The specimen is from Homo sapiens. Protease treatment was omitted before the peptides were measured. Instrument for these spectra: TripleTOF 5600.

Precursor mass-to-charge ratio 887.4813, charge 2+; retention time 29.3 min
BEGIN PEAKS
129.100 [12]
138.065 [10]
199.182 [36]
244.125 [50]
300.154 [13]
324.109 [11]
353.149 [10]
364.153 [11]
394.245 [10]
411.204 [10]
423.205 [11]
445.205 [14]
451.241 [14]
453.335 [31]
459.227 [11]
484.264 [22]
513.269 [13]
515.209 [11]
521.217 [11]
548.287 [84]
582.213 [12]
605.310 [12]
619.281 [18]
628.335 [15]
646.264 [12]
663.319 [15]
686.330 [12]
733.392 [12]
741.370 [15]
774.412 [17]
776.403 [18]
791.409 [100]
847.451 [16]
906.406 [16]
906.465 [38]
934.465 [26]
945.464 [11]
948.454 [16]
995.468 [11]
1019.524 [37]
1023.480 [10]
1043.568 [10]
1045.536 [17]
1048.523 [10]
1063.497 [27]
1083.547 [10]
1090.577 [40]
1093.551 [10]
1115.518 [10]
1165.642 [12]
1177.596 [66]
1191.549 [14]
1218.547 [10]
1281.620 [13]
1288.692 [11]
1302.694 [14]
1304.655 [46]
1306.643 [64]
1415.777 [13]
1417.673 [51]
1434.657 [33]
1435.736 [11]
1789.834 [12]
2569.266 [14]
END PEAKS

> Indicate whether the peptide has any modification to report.
Nope.

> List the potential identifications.
  IIIQESALDYRLDPQ (prob. 99%)

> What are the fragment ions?
199.182 [a2]; 244.125 [y2]; 300.154 [int ALD]; 445.205 [y7-17^2]; 548.287 [int LDYR]; 628.335 [y5]; 774.412 [y13^2]; 791.409 [y6]; 906.406 [y7]; 1019.524 [y8]; 1090.577 [y9]; 1177.596 [y10]; 1302.694 [b11]; 1306.643 [y11]; 1415.777 [b12]; 1417.673 [y12-17]; 1434.657 [y12]

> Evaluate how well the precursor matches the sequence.
By calculation the m/z is 887.4727, which means an error of +9.7 ppm.

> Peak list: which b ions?
b11 and b12.

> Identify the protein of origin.
Golgi apparatus protein 1 (GLG1, Q92896), residues 990 to 1004.

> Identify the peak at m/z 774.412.
Ion y13^2 is the peak at m/z 774.412: the last 13 residues (IQESALDYRLDPQ), charge 2+.